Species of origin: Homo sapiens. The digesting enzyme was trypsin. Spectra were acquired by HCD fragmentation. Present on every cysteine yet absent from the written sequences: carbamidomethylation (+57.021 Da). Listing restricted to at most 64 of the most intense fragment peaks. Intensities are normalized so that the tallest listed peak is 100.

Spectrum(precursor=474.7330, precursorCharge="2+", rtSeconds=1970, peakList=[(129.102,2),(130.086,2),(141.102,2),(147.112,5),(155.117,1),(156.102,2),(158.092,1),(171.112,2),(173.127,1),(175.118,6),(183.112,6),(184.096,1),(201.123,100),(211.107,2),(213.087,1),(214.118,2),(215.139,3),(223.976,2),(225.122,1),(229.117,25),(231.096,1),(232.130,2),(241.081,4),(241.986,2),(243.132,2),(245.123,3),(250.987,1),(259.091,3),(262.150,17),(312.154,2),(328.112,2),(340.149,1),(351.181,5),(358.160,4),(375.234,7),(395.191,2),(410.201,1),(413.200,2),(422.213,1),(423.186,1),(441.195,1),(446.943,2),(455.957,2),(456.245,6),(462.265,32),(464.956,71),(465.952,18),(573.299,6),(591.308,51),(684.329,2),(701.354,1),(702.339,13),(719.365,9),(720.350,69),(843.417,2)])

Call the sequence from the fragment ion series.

The neutral mass of the precursor (m/z 474.7330, 2+) is 947.451 Da.

The y series is read from the C-terminus and starts from water plus a proton (19.018):
y1 175.118: +156.100 = R
y2 262.150: +87.032 = S
y3 375.234: +113.084 = L/I
y4 462.265: +87.031 = S
y5 591.308: +129.043 = E
y6 720.350: +129.042 = maybe E
Beyond the last y ion, up to the whole peptide (MH+): 228.11 = possibly D + L/I, or E + V, or M + P

b series, reading in from the N-terminus, initial value a proton (1.007):
b2 229.117: +228.110 = possibly D + L/I, or E + V, or M + P
b3 358.160: +129.043 = maybe E

That gives [228.110 Da][129.043 Da]ESLSR; these steps do not settle the rest. L = Leu or Ile.

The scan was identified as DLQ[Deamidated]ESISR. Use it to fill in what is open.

DL accounts for the 228.110 gap (calc. 228.111).
Q[Deamidated] accounts for the 129.043 gap (calc. 129.043).
The peptide's calculated mass is 947.456 Da.

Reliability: 0.99
What each peak is: 175.118 y1 +R; 262.150 y2 +S; 375.234 y3 +I; 462.265 y4 +S; 591.308 y5 +E; 720.350 y6 +Q[Deamidated]; 229.117 b2 +DL; 358.160 b3 +Q[Deamidated]; 158.092 y1-17; 245.123 y2-17; 573.299 y5-18; 702.339 y6-18; 211.107 b2-18; 340.149 b3-18; 201.123 a2; 215.139 LQ[Deamidated]-28 internal; 231.096 Q[Deamidated]E-28 internal; 241.081 Q[Deamidated]E-18 internal; 243.132 LQ[Deamidated] internal; 259.091 Q[Deamidated]E internal